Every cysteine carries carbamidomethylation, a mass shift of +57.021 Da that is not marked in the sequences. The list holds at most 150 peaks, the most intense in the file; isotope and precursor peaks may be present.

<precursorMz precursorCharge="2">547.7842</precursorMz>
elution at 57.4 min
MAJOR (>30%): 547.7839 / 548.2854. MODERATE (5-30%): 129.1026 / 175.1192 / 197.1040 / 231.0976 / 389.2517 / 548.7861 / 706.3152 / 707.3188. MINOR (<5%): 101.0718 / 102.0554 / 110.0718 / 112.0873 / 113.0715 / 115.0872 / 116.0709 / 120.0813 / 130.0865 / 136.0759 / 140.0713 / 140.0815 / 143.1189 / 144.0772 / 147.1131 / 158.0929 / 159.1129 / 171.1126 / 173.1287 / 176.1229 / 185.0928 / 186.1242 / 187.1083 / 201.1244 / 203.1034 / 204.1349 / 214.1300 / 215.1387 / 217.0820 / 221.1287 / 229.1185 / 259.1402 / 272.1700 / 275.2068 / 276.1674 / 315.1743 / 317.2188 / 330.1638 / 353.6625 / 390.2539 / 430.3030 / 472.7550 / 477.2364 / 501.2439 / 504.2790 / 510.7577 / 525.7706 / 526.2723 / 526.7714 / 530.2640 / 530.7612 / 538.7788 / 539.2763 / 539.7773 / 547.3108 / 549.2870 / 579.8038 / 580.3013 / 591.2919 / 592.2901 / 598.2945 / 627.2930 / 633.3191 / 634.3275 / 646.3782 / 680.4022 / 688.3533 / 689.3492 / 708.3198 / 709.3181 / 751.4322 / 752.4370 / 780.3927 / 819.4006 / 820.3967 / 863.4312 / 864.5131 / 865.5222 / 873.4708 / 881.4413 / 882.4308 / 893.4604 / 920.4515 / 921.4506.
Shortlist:
#1 GRTFEDITR, 0.99
Chemical formula: C46H75N15O16
Explained intensity: 75%
Cleavages seen: 7 of 8
Observed mass: 1093.554 Da
Interpreted peaks: 547.7839: parent++; 548.2854: parent++ M+1; 548.7861: parent++ M+2; 706.3152: b6; 389.2517: y3; 175.1192: y1; 707.3188: b6 M+1; 197.1040: b2-NH3; 549.2870: parent++ M+3; 881.4413: y7; 538.7788: parent-H2O++; 504.2790: y4; 780.3927: y6; 390.2539: y3 M+1; 120.0813: F immonium; 158.0929: y1-NH3; 633.3191: y5; 214.1300: b2; 819.4006: b7; 259.1402: y2-NH3; 539.2763: parent-H2O++ M+1; 591.2919: b5; 510.7577: y8-NH3++; 539.7773: parent-H2O++ M+2; 112.0873: R-NH3 immonium; 920.4515: b8; 201.1244: internal DI-CO; 276.1674: y2; 820.3967: b7 M+1; 102.0554: E immonium; 708.3198: b6 M+2; 921.4506: b8 M+1; 353.6625: b6++; 592.2901: b5 M+1; 863.4312: y7-H2O; 229.1185: internal DI; 315.1743: b3; 215.1387: internal IT; 176.1229: y1 M+1

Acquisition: The study covers Homo sapiens and Mus musculus. The protease here was trypsin. Source instrument: Q Exactive.